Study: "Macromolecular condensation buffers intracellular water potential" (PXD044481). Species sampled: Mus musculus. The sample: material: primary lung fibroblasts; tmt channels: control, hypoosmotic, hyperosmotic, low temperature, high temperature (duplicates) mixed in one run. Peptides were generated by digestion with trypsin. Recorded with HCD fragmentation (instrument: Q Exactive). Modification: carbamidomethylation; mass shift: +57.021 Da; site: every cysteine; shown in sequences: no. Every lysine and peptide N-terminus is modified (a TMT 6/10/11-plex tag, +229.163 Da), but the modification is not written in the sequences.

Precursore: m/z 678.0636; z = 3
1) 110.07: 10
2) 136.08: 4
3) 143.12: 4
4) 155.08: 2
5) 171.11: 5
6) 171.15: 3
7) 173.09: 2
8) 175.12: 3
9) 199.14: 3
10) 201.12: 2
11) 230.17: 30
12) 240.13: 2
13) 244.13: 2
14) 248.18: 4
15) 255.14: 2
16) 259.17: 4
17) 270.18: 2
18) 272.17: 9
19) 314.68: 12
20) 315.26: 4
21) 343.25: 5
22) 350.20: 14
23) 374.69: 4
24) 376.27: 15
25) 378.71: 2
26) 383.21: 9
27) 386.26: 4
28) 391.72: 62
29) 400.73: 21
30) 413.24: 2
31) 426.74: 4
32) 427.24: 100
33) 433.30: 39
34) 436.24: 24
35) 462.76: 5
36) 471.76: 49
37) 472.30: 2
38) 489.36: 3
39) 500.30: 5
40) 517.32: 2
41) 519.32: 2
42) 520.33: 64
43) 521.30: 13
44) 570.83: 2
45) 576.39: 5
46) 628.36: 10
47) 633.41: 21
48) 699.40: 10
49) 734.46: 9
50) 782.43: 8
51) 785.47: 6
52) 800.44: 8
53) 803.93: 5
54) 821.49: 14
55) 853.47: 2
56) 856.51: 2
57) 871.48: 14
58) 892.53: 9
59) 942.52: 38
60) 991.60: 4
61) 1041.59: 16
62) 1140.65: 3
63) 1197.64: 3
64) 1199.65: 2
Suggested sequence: GVNQATAAVVASTISGK
Estimated probability: 99%
Alternative assignments: none close
Mods: only the fixed ones; Monoisotopic mass: 2031.1730 Da; Matched intensity: 44%; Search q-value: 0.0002; Order not fixed by the main ion series: G1-V2
Labelled peaks: y1+ 376.27, y2+ 433.30, y3+ 520.33, y4+ 633.41, y5+ 734.46, y6+ 821.49, y7+ 892.53, y8+ 991.60, b2+ 386.26, b3+ 500.30, b4+ 628.36, b5+ 699.40, b6+ 800.44, b7+ 871.48, b8+ 942.52, b9+ 1041.59, b10+ 1140.65, b6-H2O+ 782.43, b7-H2O+ 853.47, ATA internal 244.13, AVV internal 270.18, intact tag 230.17